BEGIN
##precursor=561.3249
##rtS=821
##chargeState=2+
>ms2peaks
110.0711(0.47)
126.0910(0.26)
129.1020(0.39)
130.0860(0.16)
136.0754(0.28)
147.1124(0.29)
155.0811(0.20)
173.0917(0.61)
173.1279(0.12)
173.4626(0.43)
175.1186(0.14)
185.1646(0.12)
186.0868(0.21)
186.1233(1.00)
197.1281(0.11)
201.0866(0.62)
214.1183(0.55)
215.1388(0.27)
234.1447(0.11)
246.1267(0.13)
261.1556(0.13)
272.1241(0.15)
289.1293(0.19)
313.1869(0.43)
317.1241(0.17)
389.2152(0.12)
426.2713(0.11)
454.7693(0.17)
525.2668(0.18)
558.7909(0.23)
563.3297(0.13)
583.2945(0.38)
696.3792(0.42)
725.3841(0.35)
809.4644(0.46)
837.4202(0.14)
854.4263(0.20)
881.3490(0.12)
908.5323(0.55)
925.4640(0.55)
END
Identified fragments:
mz,ion
147.1124,y(1)
389.2152,y(5)
583.2945,y(7)
696.3792,y(8)
809.4644,y(9)
908.5323,y(10)
454.7693,y(10)++
214.1183,b(2)
313.1869,b(3)
426.2713,b(4)
129.1020,y(1)-H2O
130.0860,y(1)-NH3
186.1233,a(2)
186.0868,int GGA
110.0711,immonium H
Likeliest peptide: NVVLLGHGGAGK - very strong
PTMs: none
Calculated monoisotopic mass: 1120.6353 Da
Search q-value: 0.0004
Observed mass: 1120.635 Da
Order taken from the database: N1-V2, G6-H7, G8-G11

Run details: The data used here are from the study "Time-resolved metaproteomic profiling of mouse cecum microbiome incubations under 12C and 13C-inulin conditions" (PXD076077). Digestion of the proteins employed trypsin. Which instrument and fragmentation? Orbitrap Fusion and HCD.